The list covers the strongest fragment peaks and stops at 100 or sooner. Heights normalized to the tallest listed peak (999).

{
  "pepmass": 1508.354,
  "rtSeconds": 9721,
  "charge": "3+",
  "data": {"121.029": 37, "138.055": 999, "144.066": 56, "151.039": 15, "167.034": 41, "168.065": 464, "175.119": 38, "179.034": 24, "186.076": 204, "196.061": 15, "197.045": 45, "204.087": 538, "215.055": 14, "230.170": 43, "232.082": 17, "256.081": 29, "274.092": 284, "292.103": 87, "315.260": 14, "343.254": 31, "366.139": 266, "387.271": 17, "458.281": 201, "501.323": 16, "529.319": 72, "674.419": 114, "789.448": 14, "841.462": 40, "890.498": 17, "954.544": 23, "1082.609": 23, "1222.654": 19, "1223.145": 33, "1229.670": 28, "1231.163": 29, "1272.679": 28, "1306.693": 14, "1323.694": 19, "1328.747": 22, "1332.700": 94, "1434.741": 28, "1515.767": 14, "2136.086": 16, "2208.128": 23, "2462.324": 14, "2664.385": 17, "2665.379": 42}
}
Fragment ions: y1 175.119, y3 387.271, y6 674.419, y7 789.448, y8 890.498, b1 343.254, b2 458.281, b3 529.319, b6 841.462, b7 954.544, b8 1082.609, b9 1229.670, b10 1328.747, a1 315.260, a3 501.323, ox HexNAc fragment 138.055, ox HexNAc fragment 144.066, ox HexNAc-2H2O 168.065, ox HexNAc-H2O 186.076, ox HexNAc 204.087, ox HexHexNAc 366.139, Y0(2+) 1231.163, Y1(2+) 1332.700, Y1 2664.385, intact tag 230.170, Y1 13C 2665.379
Best candidate: [TMT6plex]-LDAPTNLQFVNETDSTVLVR with an N-glycan of about 2061 Da, composition not settled, taking the precursor as the M+1 isotope peak
Probability correct: 0.90
Observed mass: 4522.040 Da

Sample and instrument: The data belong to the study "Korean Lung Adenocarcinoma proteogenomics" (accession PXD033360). Organism of origin: Homo sapiens. Experimental condition: material: lung tissue; clinical group: never-smoker lung adenocarcinoma without EGFR or ALK alteration; extract: tryptic peptides, high-pH reversed-phase fraction, global proteome; fraction: 5. The digesting enzyme was trypsin. The instrument in this experiment was Q Exactive; ions were fragmented by HCD.